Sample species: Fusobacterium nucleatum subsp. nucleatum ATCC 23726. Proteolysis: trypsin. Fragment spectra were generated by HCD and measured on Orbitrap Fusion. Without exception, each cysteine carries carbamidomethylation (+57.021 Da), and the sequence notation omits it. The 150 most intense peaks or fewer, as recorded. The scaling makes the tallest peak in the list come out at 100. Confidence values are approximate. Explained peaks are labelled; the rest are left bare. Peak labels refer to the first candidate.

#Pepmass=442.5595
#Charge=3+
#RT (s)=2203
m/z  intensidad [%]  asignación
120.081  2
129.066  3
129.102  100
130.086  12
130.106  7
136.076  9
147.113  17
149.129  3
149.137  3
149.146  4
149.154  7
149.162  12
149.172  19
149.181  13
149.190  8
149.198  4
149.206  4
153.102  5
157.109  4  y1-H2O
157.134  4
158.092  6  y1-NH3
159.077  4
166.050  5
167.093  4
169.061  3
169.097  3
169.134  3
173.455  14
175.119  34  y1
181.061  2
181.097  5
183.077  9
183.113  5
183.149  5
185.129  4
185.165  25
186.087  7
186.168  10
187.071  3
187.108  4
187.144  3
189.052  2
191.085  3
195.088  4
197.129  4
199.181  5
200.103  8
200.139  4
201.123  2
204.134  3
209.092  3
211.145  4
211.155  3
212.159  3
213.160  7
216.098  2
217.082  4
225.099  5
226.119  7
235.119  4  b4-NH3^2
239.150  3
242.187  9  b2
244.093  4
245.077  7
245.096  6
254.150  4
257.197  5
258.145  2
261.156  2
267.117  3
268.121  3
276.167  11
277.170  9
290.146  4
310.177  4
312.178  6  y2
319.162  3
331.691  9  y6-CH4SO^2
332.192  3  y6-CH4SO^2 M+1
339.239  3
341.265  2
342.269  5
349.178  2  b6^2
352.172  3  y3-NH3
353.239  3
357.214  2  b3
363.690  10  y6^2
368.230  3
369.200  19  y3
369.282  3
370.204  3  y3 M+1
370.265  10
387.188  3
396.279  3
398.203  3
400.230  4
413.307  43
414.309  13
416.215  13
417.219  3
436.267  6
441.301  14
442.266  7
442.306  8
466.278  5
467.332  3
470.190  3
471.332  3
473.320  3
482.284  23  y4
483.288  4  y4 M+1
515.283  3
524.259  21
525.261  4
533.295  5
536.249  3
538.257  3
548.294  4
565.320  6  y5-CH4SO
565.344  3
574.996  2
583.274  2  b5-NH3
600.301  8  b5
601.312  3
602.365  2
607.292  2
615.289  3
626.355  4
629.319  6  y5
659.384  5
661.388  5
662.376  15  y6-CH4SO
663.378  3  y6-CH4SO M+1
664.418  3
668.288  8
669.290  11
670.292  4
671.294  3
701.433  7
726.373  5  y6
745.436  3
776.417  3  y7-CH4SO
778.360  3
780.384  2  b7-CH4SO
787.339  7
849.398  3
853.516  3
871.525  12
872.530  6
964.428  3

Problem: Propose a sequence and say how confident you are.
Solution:
#1 LKDENPM[Oxidation]LGHR: 99%

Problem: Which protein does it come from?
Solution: Pyruvate, phosphate dikinase (ppdK, D5RDT8), residues 632 to 642.